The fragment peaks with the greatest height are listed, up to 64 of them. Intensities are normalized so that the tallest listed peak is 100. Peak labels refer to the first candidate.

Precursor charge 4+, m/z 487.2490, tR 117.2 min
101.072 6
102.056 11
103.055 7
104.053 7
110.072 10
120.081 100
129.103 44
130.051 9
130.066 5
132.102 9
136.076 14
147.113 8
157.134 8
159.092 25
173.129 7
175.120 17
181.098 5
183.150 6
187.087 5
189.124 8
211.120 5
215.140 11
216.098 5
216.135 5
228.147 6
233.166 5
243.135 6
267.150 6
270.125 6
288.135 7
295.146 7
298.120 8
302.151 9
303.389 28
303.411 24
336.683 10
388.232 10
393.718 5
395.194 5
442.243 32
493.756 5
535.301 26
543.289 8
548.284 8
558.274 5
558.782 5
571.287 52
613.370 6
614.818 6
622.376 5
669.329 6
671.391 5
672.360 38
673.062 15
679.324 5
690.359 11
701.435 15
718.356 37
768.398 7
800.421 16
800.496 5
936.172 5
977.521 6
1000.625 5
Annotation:
| m/z | ion |
|---|---|
| 175.12 | y1 |
| 388.23 | y3 |
| 535.30 | y4 |
| 672.36 | y5 |
| 336.68 | y5(2+) |
| 800.42 | y6 |
| 493.76 | y7(2+) |
| 558.27 | y8(2+) |
| 614.82 | y9(2+) |
| 228.15 | b2 |
| 442.24 | b4 |
| 571.29 | b5 |
| 718.36 | b6 |
| 211.12 | b2-NH3 |
| 543.29 | a5 |
| 690.36 | a6 |
| 215.14 | int LE-CO |
| 243.14 | int LE |
| 101.07 | immonium Q |
| 102.06 | immonium E |
| 110.07 | immonium H |
| 120.08 | immonium F |
| 159.09 | immonium W |
Top hit: ARVDEFLEWQHFNVR
Match confidence: confident, 99%
Mods: none | Formula: C89H128N26O24 | Calculated monoisotopic mass: 1944.9595 Da | Error: +3.8 ppm | Share of listed intensity explained: 56% | Bond coverage: 11 of 14 | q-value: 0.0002 | From protein: Glutathione S transferase T1 (GstT1, Q7K0B6) | Location: 95-109 | Organism: Drosophila melanogaster | Observed mass: 1944.967 Da | Residues whose order the peaks leave open: A1-R2, V3-D4, N13-V14

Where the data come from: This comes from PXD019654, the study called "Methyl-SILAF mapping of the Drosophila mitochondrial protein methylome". Sample from Drosophila melanogaster. Proteins were proteolysed with trypsin. Fragmentation by HCD.